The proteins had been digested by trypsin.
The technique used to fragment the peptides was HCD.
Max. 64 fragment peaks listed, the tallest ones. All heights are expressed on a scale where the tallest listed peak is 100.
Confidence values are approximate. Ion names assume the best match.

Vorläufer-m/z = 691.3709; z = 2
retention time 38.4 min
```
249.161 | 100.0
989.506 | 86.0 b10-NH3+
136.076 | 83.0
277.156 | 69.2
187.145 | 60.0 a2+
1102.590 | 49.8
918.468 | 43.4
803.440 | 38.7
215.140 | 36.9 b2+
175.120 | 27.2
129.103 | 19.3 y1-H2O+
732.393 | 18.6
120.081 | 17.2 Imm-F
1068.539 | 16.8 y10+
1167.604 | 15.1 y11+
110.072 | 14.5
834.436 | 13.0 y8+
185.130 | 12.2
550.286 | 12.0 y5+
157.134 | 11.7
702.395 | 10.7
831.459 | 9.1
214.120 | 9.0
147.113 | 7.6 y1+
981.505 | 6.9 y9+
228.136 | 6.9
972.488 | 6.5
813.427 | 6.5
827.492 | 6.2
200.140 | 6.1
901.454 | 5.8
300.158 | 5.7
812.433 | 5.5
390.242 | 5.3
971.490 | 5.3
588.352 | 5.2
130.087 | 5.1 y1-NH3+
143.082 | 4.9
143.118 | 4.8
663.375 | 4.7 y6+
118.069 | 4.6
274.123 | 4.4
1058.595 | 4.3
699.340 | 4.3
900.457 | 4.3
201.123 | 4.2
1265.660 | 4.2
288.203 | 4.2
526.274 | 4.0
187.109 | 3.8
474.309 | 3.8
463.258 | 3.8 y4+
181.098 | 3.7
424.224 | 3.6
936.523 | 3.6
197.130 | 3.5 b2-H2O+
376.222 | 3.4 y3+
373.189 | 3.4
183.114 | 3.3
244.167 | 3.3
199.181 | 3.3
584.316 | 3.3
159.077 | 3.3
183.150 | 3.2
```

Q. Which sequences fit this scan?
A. TIVSFGNISSTQK
Estimated confidence: 99%
Other contenders: none found
Likely also present: LYIADTNNSVIR, 2+, precursor 689.87. Ions: y1+ 175.120, b2+ 277.156, y2+ 288.203, b3+ 390.242, y4+ 474.309, y5+ 588.352, y6+ 702.395, y7+ 803.440, y8+ 918.468, y10+ 1102.590, y11+ 1265.660